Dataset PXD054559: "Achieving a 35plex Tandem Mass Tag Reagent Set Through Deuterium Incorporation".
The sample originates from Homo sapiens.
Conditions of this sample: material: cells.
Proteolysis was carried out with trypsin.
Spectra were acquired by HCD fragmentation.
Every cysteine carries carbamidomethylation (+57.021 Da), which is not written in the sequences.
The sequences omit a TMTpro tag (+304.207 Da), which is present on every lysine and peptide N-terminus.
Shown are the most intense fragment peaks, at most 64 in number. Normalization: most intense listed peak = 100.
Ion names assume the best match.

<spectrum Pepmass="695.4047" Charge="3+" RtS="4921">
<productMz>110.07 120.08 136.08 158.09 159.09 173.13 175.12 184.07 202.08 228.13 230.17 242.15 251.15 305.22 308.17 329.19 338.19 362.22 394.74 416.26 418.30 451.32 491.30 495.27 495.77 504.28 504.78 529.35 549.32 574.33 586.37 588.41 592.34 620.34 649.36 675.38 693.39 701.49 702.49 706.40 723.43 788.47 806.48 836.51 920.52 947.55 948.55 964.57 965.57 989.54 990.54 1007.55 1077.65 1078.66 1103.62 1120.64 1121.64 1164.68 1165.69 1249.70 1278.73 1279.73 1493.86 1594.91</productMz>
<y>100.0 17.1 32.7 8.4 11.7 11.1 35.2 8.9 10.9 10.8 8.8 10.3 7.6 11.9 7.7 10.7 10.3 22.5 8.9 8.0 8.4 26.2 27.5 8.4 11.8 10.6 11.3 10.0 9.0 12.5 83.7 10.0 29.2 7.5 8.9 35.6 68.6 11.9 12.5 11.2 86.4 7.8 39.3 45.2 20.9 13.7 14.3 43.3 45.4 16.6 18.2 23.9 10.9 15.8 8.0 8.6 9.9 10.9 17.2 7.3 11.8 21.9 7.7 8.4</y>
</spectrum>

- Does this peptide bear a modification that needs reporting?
  No.

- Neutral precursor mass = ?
  2083.192 Da, found by subtracting 1.00728 from the m/z and multiplying the difference by 3.

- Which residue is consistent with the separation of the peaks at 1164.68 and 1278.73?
  For a gap of 114.05, the match is asparagine (N), with residue mass 114.04.

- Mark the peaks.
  [(110.07, "imm(H)"), (158.09, "y1-17"), (159.09, "imm(W)"), (175.12, "y1"), (184.07, "internal NS-18"), (202.08, "internal NS"), (228.13, "internal LN"), (242.15, "internal LQ"), (251.15, "internal LH"), (305.22, "intact tag"), (308.17, "internal LHG"), (362.22, "y6^2"), (416.26, "y3"), (491.30, "b1"), (529.35, "y4"), (574.33, "b2-18"), (586.37, "y5"), (592.34, "b2"), (675.38, "b3-18"), (693.39, "b3"), (706.40, "y6-17"), (723.43, "y6"), (788.47, "b4-18"), (806.48, "b4"), (836.51, "y7"), (920.52, "b5"), (947.55, "y8-17"), (948.55, "y8-17 13C"), (964.57, "y8"), (965.57, "y8 13C"), (989.54, "b6-18"), (990.54, "b6-18 13C"), (1007.55, "b6"), (1077.65, "y9"), (1120.64, "b7"), (1121.64, "b7 13C"), (1164.68, "y10"), (1278.73, "y11")]

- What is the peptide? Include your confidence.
  * WTTLNSLQLHGLQLR, firm

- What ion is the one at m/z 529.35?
  The ion y4 gives the peak at m/z 529.35; it corresponds to the last 4 residues (LQLR), charge 1+.

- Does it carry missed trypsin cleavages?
  Zero.